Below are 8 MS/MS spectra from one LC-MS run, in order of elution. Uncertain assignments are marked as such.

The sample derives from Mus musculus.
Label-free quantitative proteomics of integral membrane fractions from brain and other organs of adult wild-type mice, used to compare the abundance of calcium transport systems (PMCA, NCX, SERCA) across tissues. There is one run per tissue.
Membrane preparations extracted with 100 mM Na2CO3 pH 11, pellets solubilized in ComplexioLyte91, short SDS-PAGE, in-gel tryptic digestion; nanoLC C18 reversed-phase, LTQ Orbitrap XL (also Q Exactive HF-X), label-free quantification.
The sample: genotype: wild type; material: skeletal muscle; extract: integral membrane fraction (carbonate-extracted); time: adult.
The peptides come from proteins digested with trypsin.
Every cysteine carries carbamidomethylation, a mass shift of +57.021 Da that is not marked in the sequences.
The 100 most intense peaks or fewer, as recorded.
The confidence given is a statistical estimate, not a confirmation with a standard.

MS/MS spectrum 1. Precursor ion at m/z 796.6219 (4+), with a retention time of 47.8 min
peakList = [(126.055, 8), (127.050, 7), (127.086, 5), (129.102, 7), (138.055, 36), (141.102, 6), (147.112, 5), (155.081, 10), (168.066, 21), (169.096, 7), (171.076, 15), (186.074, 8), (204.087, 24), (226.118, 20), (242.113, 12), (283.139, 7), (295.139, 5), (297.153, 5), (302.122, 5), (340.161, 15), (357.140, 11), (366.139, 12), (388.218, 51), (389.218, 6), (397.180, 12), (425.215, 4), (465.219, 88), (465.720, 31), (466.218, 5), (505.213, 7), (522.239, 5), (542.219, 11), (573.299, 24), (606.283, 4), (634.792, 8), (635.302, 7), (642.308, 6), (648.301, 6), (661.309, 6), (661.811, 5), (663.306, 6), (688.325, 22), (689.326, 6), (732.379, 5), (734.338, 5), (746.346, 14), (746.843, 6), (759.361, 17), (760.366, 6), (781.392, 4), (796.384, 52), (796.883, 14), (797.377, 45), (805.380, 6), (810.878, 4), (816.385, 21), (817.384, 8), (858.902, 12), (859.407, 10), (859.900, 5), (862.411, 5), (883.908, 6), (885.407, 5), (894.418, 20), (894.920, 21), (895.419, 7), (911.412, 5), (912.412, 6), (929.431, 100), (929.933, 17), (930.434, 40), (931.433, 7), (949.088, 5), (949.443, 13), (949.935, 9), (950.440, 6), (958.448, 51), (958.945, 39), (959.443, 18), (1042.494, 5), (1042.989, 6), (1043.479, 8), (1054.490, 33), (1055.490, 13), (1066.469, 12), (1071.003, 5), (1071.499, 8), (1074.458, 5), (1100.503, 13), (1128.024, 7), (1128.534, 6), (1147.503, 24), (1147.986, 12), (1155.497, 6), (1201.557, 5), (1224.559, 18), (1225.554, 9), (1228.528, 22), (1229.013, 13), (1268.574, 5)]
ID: no confident match

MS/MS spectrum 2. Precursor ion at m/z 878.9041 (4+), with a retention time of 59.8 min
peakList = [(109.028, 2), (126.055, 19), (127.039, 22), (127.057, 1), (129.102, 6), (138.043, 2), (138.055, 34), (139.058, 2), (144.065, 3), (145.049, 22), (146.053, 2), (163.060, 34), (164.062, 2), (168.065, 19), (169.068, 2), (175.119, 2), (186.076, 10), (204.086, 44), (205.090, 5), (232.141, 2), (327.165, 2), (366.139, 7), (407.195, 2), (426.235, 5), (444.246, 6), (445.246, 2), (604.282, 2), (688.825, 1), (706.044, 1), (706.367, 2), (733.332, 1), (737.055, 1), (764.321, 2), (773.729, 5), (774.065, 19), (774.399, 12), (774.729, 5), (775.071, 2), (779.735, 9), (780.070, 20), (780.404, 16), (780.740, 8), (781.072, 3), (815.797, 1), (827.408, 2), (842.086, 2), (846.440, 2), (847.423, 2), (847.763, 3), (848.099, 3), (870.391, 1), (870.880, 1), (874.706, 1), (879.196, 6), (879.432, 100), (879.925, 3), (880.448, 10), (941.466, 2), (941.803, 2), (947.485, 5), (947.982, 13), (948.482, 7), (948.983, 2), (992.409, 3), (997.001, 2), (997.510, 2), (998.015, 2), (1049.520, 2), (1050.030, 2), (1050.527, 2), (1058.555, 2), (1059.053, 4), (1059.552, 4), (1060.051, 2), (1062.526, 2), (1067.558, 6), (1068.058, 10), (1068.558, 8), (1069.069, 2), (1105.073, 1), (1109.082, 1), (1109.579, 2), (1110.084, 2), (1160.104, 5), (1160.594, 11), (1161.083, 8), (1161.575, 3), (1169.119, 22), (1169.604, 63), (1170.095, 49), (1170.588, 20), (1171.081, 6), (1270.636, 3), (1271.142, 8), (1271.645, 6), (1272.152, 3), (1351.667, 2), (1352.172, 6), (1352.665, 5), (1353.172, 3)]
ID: ESKVPTREENLQVYN[Glycan:HexNAc2Hex6]VTK (90%)
Peak annotations:
204.086 → HexNAc
138.055 → HexNAc fragment
1169.119 → Y1^2
780.070 → Y1^3 iso1
168.065 → HexNAc-2H2O
780.404 → Y1^3 iso2
1068.058 → Y0^2 iso1
186.076 → HexNAc-H2O
779.735 → Y1^3
1068.558 → Y0^2 iso2
780.740 → Y1^3 iso3
366.139 → HexHexNAc
1067.558 → Y0^2
444.246 → b4
1352.172 → Y3^2 iso1
129.102 → y1-18
1352.665 → Y3^2 iso2
426.235 → y7^2
205.090 → HexNAc iso1
1353.172 → Y3^2 iso3
144.065 → HexNAc fragment
847.763 → Y2^3 iso1
848.099 → Y2^3 iso2
1270.636 → Y2^2
1069.069 → Y0^2 iso3
327.165 → b3-18
169.068 → HexNAc-2H2O iso1
1351.667 → Y3^2
706.367 → b12^2
445.246 → b4 iso1
139.058 → HexNAc fragment iso1
847.423 → Y2^3

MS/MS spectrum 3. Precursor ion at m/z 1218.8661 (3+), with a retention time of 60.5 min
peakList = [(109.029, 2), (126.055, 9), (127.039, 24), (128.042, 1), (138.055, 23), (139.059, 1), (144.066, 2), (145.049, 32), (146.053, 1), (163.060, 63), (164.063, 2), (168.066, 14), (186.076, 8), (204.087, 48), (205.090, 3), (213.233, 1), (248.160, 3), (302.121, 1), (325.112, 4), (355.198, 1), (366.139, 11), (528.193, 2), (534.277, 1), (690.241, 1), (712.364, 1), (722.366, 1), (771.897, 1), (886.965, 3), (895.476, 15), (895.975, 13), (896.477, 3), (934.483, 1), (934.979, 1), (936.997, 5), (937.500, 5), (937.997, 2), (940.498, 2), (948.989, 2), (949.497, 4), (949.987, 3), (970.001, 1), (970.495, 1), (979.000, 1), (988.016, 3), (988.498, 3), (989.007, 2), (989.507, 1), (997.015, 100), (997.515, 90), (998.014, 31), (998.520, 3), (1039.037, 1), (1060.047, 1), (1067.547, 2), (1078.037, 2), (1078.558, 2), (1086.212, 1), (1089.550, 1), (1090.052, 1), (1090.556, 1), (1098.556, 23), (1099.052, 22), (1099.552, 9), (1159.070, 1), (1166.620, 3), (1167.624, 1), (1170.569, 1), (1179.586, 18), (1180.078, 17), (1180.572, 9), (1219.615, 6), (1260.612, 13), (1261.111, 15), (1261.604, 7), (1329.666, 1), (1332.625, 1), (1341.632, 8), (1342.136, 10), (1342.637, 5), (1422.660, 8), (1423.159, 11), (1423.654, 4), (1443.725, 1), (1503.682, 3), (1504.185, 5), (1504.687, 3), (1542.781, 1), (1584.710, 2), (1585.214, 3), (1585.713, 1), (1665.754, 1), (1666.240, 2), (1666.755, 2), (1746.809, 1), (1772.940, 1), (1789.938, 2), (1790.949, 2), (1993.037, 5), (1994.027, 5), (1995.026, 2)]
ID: VPTREENLQVYN[Glycan:HexNAc2Hex9]VTK (90%)
Peak annotations:
997.015 → Y1^2
997.515 → Y1^2 iso1
204.087 → HexNAc
998.014 → Y1^2 iso2
1098.556 → Y2^2
138.055 → HexNAc fragment
1099.052 → Y2^2 iso1
1179.586 → Y3^2
1180.078 → Y3^2 iso1
895.476 → Y0^2
1261.111 → Y4^2 iso1
168.066 → HexNAc-2H2O
1260.612 → Y4^2
895.975 → Y0^2 iso1
366.139 → HexHexNAc
1342.136 → Y5^2 iso1
1099.552 → Y2^2 iso2
1180.572 → Y3^2 iso2
186.076 → HexNAc-H2O
1341.632 → Y5^2
1261.604 → Y4^2 iso2
1994.027 → Y1 iso1
1993.037 → Y1
1342.637 → Y5^2 iso2
205.090 → HexNAc iso1
248.160 → y2
1166.620 → b10
998.520 → Y1^2 iso3
896.477 → Y0^2 iso2
528.193 → Hex2HexNAc
1789.938 → Y0
1790.949 → Y0 iso1
144.066 → HexNAc fragment
1067.547 → b9
1995.026 → Y1 iso2
1329.666 → b11
771.897 → b13^2
1167.624 → b10 iso1
139.059 → HexNAc fragment iso1
534.277 → b9^2
1542.781 → b13

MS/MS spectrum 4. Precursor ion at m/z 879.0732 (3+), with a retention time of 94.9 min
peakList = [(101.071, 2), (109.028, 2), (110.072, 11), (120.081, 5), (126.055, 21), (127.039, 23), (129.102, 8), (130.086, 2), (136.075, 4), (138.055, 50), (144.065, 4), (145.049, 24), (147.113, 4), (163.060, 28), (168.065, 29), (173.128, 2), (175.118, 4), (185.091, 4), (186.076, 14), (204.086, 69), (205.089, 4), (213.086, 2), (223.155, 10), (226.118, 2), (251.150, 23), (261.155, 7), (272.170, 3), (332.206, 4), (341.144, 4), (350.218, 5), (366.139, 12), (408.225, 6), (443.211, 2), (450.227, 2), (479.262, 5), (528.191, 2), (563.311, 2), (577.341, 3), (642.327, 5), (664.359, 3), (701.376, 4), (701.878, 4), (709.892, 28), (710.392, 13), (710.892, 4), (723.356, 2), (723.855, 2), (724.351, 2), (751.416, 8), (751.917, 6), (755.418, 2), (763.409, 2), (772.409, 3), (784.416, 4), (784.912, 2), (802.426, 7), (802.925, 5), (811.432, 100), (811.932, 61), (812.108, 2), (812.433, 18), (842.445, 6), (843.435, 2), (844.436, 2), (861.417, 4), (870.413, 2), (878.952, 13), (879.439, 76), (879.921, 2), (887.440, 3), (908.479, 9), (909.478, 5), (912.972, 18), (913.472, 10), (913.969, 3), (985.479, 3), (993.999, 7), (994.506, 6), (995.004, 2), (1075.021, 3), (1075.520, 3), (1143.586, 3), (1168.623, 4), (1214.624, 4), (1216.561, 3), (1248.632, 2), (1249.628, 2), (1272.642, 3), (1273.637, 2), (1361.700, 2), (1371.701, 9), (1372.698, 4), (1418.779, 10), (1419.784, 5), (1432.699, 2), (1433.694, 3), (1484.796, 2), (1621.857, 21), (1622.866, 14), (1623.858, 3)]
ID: HLVN[Glycan:HexNAc2Hex5]ISLYAFNK (90%)
Peak annotations:
811.432 → Y1^2
204.086 → HexNAc
811.932 → Y1^2 iso1
138.055 → HexNAc fragment
168.065 → HexNAc-2H2O
709.892 → Y0^2
251.150 → b2
1621.857 → Y1
912.972 → Y2^2
812.433 → Y1^2 iso2
186.076 → HexNAc-H2O
1622.866 → Y1 iso1
710.392 → Y0^2 iso1
366.139 → HexHexNAc
110.072 → imm(H)
1418.779 → Y0
913.472 → Y2^2 iso1
223.155 → a2
129.102 → y1-18
261.155 → y2
993.999 → Y3^2
842.445 → y7
994.506 → Y3^2 iso1
408.225 → y3
1419.784 → Y0 iso1
642.327 → y5
479.262 → y4
350.218 → b3
120.081 → imm(F)
147.113 → y1
205.089 → HexNAc iso1
1168.623 → y10
144.065 → HexNAc fragment
136.075 → imm(Y)
710.892 → Y0^2 iso2
332.206 → b3-18
913.969 → Y2^2 iso2
1075.021 → Y4^2
577.341 → b5
1623.858 → Y1 iso2
1075.520 → Y4^2 iso1
528.191 → Hex2HexNAc
130.086 → y1-17
995.004 → Y3^2 iso2
755.418 → y6

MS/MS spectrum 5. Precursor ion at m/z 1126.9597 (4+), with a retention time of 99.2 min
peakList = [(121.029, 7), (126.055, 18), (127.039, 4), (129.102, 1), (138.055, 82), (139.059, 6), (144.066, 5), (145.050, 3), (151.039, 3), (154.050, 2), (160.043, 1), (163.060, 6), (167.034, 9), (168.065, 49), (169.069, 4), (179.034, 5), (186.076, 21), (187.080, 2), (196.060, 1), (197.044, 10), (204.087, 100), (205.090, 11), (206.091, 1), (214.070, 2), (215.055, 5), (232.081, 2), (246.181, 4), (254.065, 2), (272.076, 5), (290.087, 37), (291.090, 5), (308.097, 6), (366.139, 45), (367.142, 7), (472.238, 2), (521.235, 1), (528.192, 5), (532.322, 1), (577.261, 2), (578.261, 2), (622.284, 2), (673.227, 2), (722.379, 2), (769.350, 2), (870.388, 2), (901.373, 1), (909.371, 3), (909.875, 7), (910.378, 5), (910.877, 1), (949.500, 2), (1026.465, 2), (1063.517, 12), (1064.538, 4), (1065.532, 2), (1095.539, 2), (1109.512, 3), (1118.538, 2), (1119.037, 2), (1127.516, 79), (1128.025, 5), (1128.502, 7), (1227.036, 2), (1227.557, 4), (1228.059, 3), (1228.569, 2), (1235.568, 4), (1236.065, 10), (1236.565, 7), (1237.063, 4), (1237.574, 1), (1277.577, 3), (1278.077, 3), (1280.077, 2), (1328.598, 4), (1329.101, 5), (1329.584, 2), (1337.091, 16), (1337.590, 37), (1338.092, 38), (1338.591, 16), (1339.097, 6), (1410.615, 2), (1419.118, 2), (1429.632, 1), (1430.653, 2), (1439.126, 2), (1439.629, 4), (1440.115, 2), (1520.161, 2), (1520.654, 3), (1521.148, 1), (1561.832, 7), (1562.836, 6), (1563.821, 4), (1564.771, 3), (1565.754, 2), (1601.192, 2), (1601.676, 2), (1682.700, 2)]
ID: DGSIVIHNLDYSDN[Glycan:HexNAc3Hex5NeuGc2]GTFTCDVK with an M+1 precursor (90%)
Peak annotations:
204.087 → HexNAc
138.055 → HexNAc fragment
168.065 → HexNAc-2H2O
366.139 → HexHexNAc
1338.092 → Y1^2 iso2
1337.590 → Y1^2 iso1
290.087 → NeuGc-H2O
186.076 → HexNAc-H2O
1338.591 → Y1^2 iso3
1337.091 → Y1^2
205.090 → HexNAc iso1
1236.065 → Y0^2 iso1
1236.565 → Y0^2 iso2
367.142 → HexHexNAc iso1
139.059 → HexNAc fragment iso1
308.097 → NeuGc
528.192 → Hex2HexNAc
291.090 → NeuGc-H2O iso1
144.066 → HexNAc fragment
169.069 → HexNAc-2H2O iso1
246.181 → y2
1235.568 → Y0^2
1064.538 → b10
1237.063 → Y0^2 iso3
187.080 → HexNAc-H2O iso1
472.238 → b5
722.379 → b7
769.350 → y6
622.284 → y5
949.500 → b9
1065.532 → b10 iso1
870.388 → y7
521.235 → y4
129.102 → y1-18
206.091 → HexNAc iso2

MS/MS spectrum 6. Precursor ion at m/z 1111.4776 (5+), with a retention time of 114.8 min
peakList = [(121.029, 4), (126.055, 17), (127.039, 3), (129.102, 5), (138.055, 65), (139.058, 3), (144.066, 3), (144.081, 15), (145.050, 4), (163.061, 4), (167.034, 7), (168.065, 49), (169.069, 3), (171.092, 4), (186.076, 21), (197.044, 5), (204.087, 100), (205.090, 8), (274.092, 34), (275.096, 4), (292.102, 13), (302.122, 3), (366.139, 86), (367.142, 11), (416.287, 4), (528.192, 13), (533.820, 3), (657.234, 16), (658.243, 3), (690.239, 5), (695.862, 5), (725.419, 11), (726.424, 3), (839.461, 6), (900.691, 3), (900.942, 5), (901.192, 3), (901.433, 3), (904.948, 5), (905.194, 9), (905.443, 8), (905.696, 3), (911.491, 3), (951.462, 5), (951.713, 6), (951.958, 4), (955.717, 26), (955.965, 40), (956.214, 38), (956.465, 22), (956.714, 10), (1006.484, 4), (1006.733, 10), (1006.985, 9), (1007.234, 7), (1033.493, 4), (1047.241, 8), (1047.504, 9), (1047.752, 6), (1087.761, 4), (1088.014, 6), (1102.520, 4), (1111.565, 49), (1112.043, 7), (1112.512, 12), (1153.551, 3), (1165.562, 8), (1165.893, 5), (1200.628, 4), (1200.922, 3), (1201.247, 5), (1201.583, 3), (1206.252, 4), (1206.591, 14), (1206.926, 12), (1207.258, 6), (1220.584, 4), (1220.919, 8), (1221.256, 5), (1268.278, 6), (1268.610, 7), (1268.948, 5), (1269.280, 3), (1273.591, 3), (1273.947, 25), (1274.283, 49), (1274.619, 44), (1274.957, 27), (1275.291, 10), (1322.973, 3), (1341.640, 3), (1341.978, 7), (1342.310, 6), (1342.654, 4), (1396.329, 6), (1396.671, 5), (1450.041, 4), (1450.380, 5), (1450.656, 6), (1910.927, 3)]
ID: not identified

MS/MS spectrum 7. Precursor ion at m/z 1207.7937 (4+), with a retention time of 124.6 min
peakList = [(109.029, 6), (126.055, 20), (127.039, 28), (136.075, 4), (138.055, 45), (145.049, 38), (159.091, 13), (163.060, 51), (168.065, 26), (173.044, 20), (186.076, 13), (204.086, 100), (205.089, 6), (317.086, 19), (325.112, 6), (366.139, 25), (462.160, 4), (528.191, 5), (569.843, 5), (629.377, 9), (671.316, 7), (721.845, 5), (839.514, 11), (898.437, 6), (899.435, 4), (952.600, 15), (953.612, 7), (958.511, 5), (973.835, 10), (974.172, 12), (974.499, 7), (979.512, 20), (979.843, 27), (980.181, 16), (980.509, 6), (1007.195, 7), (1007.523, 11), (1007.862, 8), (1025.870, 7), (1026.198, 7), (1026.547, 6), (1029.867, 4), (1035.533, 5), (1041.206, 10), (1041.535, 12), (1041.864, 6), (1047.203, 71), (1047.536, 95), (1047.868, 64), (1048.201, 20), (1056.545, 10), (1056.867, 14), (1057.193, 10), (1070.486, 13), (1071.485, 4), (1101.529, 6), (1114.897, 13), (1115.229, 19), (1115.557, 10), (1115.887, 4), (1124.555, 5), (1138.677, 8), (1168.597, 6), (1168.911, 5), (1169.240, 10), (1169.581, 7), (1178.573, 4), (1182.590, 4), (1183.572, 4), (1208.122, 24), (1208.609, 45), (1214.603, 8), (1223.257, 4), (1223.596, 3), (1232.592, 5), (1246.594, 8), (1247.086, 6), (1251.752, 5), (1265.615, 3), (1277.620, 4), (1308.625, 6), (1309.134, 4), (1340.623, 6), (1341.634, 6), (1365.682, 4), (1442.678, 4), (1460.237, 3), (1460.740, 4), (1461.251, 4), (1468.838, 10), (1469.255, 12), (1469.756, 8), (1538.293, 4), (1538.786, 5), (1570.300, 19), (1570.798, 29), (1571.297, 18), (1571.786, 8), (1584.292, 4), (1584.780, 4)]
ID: unassigned

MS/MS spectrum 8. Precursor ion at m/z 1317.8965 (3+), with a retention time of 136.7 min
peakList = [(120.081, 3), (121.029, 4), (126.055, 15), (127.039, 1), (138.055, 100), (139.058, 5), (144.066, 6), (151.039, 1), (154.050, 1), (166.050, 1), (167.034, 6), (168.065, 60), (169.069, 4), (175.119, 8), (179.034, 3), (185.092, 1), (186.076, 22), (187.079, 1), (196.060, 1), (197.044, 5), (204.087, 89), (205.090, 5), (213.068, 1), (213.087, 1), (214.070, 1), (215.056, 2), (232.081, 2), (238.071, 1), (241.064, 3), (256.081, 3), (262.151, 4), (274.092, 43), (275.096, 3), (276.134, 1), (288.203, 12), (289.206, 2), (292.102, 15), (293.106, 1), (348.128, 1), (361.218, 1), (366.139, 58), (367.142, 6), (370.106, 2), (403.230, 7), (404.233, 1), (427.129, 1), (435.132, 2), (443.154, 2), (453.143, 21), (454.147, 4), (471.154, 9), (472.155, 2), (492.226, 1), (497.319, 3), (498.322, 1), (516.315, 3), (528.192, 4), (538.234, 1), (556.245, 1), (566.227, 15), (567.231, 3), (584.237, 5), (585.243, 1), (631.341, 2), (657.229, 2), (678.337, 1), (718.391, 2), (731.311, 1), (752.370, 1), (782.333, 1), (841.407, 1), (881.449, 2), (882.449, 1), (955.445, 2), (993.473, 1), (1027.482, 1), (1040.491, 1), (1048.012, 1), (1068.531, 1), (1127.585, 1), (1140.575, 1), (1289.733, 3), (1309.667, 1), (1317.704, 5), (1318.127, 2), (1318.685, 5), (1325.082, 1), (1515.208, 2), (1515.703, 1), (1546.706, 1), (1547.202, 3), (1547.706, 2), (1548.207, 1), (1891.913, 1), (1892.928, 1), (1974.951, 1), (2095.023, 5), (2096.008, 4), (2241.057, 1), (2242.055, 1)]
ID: GFSFAFEQLLNYN[Glycan:HexNAc4Hex5Fuc1NeuAc1]VSR (90%)
Peak annotations:
138.055 → HexNAc fragment
204.087 → HexNAc
168.065 → HexNAc-2H2O
366.139 → HexHexNAc
274.092 → NeuAc-H2O
186.076 → HexNAc-H2O
292.102 → NeuAc
175.119 → y1
367.142 → HexHexNAc iso1
144.066 → HexNAc fragment
2095.023 → Y1
139.058 → HexNAc fragment iso1
205.090 → HexNAc iso1
528.192 → Hex2HexNAc
262.151 → y2
169.069 → HexNAc-2H2O iso1
275.096 → NeuAc-H2O iso1
120.081 → imm(F)
657.229 → HexHexNAcNeuAc
361.218 → y3
1027.482 → b9
2241.057 → Y1+Fuc
1140.575 → b10
1891.913 → Y0
187.079 → HexNAc-H2O iso1
293.106 → NeuAc iso1
752.370 → y6
1892.928 → Y0 iso1
2242.055 → Y1+Fuc iso1